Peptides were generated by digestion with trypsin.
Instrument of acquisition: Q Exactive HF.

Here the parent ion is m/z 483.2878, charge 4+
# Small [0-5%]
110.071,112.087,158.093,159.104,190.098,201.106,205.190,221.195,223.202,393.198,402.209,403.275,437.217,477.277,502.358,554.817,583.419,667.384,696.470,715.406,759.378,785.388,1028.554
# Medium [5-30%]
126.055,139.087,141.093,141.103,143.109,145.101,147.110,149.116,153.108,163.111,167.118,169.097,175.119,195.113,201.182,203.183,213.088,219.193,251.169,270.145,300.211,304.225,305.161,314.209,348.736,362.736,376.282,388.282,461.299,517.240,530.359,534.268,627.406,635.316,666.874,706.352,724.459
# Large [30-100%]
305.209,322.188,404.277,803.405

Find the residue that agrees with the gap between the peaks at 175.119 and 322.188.
Measured gap 147.069 versus residue mass 147.068: a match to phenylalanine (F).

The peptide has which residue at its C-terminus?
R, that is, arginine.

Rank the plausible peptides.
[iTRAQ8plex]-VPPPK[iTRAQ8plex]PATPDFR
Chance of being right: 99%
Next best: nothing close

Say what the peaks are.
imm R-NH3 = 112.087 | internal PA-CO = 141.103 | y(1)-NH3 = 158.093 | internal PP-CO = 167.118 | internal PA = 169.097 | y(1) = 175.119 | internal PP = 195.113 | internal PD = 213.088 | internal PAT = 270.145 | y(2)-NH3 = 305.161 | y(2) = 322.188 | a(1) = 376.282 | y(7)-H2O^2+ = 393.198 | y(7)^2+ = 402.209 | b(1) = 404.277 | y(3) = 437.217 | y(10)^3+ = 477.277 | y(4)-NH3 = 517.240 | internal PK[iTRAQ8plex] = 530.359 | y(4) = 534.268 | y(5) = 635.316 | y(6) = 706.352 | y(10)^2+ = 715.406 | y(7)-H2O = 785.388 | y(7) = 803.405

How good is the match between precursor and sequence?
Calc. m/z 483.2897, error -4.0 ppm.

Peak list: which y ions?
y1, y2, y3, y4, y5, y6, y7 and y10.

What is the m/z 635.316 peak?
For m/z 635.316, the assignment is y(5): the last 5 residues (TPDFR), charge 1+.